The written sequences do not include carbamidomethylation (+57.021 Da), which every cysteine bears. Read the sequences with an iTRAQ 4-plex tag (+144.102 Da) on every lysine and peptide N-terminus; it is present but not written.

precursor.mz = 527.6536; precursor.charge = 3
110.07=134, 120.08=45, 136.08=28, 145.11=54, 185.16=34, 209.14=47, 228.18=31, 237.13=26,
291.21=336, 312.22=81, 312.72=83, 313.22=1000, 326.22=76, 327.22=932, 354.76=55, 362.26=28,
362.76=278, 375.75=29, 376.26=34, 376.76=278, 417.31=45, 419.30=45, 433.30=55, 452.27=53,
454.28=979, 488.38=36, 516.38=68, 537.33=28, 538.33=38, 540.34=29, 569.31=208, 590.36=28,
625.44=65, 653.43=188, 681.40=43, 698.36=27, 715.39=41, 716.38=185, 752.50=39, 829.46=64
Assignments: 454.28 [y2], 327.22 [b3^2+], 291.21 [y1], 376.76 [b4^2+], 569.31 [y3], 653.43 [b3], 716.38 [y4], 110.07 [immonium H], 516.38 [b2], 625.44 [a3], 829.46 [y5], 433.30 [b5^2+], 145.11 [tag ion], 209.14 [internal VH-CO], 120.08 [immonium F], 417.31 [b1], 752.50 [b4], 488.38 [a2], 136.08 [immonium Y], 698.36 [y4-H2O], 237.13 [internal VH]
Peptide call: KVHVIFN(+0.98)YK
Estimated probability: 99%
Other possibilities: -
Modified residues: deamidation on N7 | Molecular formula: C68[13C]9H121N16[15N]3O16 | Theoretical neutral mass: 1579.9452 Da | Precursor error: -3.9 ppm | Explained intensity: 65% | Bond coverage: 8 of 8 | Protein match: Calreticulin (Calr, P14211) | Taxon: Mus musculus | Observed mass: 1579.939 Da

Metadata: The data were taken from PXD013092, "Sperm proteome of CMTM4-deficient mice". organism=Mus musculus. Recorded for this sample: material: sperm; itraq mix: Cmtm4 knockout and wild type. Digestion: trypsin. For these measurements the instrument was Q Exactive.